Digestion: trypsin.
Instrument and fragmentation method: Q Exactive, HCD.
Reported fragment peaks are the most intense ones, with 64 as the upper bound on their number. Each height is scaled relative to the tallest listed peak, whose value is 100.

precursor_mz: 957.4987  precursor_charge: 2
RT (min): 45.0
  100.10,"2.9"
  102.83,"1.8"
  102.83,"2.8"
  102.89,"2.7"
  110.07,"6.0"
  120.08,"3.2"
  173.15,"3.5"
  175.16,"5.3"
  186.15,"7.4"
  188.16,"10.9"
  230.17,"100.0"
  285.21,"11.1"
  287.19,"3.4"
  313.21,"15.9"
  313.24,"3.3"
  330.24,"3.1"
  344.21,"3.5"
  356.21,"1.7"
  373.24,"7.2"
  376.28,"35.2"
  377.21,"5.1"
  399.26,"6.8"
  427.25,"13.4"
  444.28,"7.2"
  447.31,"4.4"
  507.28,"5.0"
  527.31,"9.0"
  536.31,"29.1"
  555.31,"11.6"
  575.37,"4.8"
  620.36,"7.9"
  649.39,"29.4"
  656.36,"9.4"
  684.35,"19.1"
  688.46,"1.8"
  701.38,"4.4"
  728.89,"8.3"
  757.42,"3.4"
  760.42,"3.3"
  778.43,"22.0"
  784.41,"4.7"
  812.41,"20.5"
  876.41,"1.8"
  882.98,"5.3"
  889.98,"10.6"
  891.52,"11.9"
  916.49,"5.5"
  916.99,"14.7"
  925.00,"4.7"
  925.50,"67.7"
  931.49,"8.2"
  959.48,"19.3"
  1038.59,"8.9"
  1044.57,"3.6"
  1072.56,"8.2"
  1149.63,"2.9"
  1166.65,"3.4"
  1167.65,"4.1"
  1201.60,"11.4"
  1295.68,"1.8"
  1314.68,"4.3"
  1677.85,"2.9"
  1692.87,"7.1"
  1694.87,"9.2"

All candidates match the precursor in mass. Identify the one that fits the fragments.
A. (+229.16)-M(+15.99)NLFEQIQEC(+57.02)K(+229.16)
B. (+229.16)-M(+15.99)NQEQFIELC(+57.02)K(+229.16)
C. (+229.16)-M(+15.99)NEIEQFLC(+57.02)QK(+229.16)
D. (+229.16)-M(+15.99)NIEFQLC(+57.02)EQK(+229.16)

B, i.e. (+229.16)-M(+15.99)NQEQFIELC(+57.02)K(+229.16). Count the b and y ions that match: 3 for A, 10 for B, 2 for C and 2 for D.

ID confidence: 99%
Peaks accounted for:
230.17 → cleaved tag
925.50 → parent-CH4SO++
376.28 → y1+
649.39 → y3+
536.31 → y2+
778.43 → y4+
812.41 → b5-CH4SO+
959.48 → b6-CH4SO+
684.35 → b4-CH4SO+
427.25 → b2-CH4SO+
891.52 → y5+
555.31 → b3-CH4SO+
1201.60 → b8-CH4SO+
1038.59 → y6+
1072.56 → b7-CH4SO+
377.21 → b1+
1314.68 → b9-CH4SO+
1167.65 → y7+ isotope
1166.65 → y7+
760.42 → y4-H2O+
120.08 → F immonium
1149.63 → y7-NH3+
1295.68 → y8+
876.41 → b5+